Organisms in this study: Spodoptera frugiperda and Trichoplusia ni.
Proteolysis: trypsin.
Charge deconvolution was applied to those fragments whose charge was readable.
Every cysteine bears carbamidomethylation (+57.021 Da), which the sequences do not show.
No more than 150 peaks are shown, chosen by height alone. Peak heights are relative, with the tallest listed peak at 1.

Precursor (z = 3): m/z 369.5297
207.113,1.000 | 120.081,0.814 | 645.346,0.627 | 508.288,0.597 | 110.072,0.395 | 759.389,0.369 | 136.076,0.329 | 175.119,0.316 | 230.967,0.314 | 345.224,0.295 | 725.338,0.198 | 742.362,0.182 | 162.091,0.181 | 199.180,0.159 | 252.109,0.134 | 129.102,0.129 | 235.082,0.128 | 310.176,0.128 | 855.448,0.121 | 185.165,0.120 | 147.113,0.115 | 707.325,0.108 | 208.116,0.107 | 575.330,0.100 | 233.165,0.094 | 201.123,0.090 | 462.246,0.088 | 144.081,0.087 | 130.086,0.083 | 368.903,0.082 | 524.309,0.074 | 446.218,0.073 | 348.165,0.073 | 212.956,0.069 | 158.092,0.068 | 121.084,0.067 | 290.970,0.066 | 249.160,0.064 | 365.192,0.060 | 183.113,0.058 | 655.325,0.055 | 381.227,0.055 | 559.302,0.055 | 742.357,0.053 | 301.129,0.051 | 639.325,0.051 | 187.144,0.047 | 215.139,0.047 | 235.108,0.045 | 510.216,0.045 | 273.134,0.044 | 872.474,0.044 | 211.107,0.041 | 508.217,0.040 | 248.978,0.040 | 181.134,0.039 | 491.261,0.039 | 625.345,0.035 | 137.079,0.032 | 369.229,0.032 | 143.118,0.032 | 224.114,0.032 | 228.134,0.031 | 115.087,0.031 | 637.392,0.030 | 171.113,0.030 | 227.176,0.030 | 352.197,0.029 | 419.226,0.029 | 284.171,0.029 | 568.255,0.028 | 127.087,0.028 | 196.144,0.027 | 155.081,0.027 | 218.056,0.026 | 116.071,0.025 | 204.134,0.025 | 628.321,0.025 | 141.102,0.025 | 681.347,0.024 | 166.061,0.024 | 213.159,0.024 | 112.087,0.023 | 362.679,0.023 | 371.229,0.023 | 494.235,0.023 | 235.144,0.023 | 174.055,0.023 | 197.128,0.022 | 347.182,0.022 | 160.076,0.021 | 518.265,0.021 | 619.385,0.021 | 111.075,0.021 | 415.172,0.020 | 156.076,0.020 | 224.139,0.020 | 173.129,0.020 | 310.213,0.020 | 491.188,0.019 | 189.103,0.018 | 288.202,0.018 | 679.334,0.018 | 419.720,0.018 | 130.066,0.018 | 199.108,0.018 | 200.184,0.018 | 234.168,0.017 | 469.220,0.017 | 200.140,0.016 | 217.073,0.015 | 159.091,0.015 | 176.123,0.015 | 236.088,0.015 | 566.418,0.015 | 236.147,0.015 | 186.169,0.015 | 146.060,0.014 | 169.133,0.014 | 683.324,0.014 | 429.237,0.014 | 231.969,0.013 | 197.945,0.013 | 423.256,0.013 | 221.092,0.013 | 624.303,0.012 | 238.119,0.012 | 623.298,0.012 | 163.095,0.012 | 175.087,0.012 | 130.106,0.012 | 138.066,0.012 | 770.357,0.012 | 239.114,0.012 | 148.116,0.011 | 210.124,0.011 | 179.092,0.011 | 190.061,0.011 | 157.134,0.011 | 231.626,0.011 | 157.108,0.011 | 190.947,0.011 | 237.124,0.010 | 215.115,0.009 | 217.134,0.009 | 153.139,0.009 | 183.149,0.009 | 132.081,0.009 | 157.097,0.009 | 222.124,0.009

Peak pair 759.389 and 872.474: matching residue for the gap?
A residue mass of 113.084, that of leucine or isoleucine (L/I), matches the observed gap of 113.085.

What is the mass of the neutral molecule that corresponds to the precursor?
The m/z less the proton mass (1.00728), all multiplied by 3, is 1105.567 Da.

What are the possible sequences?
SFINHYGLR
ID confidence: 99%

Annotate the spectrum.
110.072 Imm-H | 111.075 Imm-H iso1 | 112.087 Imm-R-NH3 | 120.081 Imm-F | 121.084 Imm-F iso1 | 136.076 Imm-Y | 137.079 Imm-Y iso1 | 143.118 internal-GL-CO | 157.108 y(1)-H2O+ | 158.092 y(1)-NH3+ | 171.113 internal-GL | 175.119 y(1)+ | 176.123 y(1)+ iso1 | 200.140 internal-IN-CO | 207.113 a(2)+ | 208.116 a(2)+ iso1 | 221.092 internal-YG | 224.114 internal-NH-CO | 228.134 internal-IN | 235.108 b(2)+ | 252.109 internal-NH | 273.134 internal-HY-CO | 288.202 y(2)+ | 301.129 internal-HY | 345.224 y(3)+ | 365.192 internal-INH | 415.172 internal-NHY | 491.261 y(4)-NH3+ | 508.288 y(4)+ | 628.321 y(5)-NH3+ | 645.346 y(5)+ | 742.362 y(6)-NH3+ | 759.389 y(6)+ | 855.448 y(7)-NH3+ | 872.474 y(7)+